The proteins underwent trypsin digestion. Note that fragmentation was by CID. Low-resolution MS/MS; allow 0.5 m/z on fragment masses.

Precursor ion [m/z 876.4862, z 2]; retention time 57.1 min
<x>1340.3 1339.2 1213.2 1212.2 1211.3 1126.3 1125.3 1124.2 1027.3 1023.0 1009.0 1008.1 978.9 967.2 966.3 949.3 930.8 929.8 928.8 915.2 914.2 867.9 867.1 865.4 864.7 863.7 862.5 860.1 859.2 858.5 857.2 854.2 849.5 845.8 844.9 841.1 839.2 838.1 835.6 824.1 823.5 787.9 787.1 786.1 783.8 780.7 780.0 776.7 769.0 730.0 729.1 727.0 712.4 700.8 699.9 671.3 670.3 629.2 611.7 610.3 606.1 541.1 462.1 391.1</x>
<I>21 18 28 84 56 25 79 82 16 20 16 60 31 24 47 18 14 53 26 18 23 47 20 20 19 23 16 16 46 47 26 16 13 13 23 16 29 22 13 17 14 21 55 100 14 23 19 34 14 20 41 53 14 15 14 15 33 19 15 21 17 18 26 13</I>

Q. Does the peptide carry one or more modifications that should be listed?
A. No, there is none to report.

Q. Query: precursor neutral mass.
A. Using (m/z − 1.00728) × 2, the mass is 1750.958 Da.

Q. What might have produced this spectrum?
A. ISVIQSPLQGPGLAESR (99%)

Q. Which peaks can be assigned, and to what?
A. 391.1 -> y3; 462.1 -> y4; 541.1 -> b5; 606.1 -> y12^2; 670.3 -> y13^2; 727.0 -> y14^2; 729.1 -> y7; 730.0 -> y7 M+1; 776.7 -> y15^2; 786.1 -> y8; 787.1 -> y8 M+1; 838.1 -> b8; 867.1 -> prec-18^2; 914.2 -> y9; 949.3 -> b9-17; 966.3 -> b9; 967.2 -> b9 M+1; 1027.3 -> y10; 1124.2 -> y11; 1211.3 -> y12

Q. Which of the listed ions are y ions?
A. y3, y4, y7, y8, y9, y10, y11, y12, y13, y14 and y15.